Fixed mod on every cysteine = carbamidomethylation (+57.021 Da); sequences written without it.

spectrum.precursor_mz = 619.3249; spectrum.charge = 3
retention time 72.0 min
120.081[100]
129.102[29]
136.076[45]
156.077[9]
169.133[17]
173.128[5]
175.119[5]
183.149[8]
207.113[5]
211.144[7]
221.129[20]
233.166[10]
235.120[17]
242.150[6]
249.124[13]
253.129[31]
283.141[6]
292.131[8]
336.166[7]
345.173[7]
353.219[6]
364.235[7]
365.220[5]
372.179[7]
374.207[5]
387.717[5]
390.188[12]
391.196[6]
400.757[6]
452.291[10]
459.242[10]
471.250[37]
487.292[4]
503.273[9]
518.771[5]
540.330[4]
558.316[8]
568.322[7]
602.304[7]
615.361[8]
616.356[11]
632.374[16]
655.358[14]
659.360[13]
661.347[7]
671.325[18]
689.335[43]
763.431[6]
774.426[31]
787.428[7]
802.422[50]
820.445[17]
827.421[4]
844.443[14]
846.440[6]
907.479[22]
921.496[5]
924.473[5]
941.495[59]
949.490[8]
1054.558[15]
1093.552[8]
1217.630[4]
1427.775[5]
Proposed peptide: GRPAGYSIFSGFLLHPH
Confidence: 0.99
Modified residues: none; Monoisotopic mass: 1854.9529 Da; Precursor mass error: -0.0 ppm; Backbone bonds with an ion: 11 of 16; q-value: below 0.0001
Fragment annotation: imm(F) = 120.081, imm(Y) = 136.076, y1 = 156.077, y2-H2O = 235.120, y2 = 253.129, int(AGY) = 292.131, b7-H2O^2+ = 336.166, b7^2+ = 345.173, int(LLH) = 364.235, y3-H2O = 372.179, y3 = 390.188, y4 = 503.273, b10^2+ = 518.771, b6 = 602.304, y5 = 616.356, a7 = 661.347, b7-H2O = 671.325, b7 = 689.335, y6 = 763.431, a8 = 774.426, b8 = 802.422, y7 = 820.445, y8 = 907.479, a9 = 921.496, b9 = 949.490, y9 = 1054.558, b11 = 1093.552

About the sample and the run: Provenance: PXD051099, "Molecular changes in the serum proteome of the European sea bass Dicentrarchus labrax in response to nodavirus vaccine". The sample is from Dicentrarchus labrax. Recorded for this sample: material: blood serum. The protease used was trypsin. The peptides were measured on Orbitrap Exploris 480.